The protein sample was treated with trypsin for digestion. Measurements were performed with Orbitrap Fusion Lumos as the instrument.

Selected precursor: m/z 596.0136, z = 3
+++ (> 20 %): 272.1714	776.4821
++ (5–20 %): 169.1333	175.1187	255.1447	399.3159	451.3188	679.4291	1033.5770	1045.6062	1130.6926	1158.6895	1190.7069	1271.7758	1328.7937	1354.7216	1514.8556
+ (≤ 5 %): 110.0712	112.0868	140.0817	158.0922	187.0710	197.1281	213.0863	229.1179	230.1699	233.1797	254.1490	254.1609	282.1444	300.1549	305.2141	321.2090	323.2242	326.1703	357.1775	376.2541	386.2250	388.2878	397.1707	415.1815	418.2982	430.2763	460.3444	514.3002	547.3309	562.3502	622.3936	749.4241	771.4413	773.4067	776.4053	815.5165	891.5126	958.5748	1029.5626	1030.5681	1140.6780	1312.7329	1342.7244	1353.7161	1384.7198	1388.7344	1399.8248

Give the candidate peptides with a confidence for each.
[+304.2071]-ARQQVASLIGADPR
Certainty: 0.99

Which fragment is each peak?
- y2, 272.1714
- y1, 175.1187
- b8, 1158.6895
- b12, 1514.8556
- b7, 1045.6062
- a8, 1130.6926
- y2-NH3, 255.1447
- b9, 1271.7758
- b10, 1328.7937
- intact tag, 305.2141
- b6, 958.5748
- b8-H2O, 1140.6780
- b4-NH3(2+), 386.2250
- b7-H2O(2+), 514.3002
- b4-NH3, 771.4413
- b11, 1399.8248
- y1-NH3, 158.0922
- y2-H2O, 254.1609
- internal-AD, 187.0710
- internal-IGAD, 357.1775
- b12-NH3(2+), 749.4241
- b1, 376.2541
- internal-DP, 213.0863
- imm. R-NH3, 112.0868

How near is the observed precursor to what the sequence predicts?
The theoretical m/z is 596.0133, which gives an error of +0.4 ppm.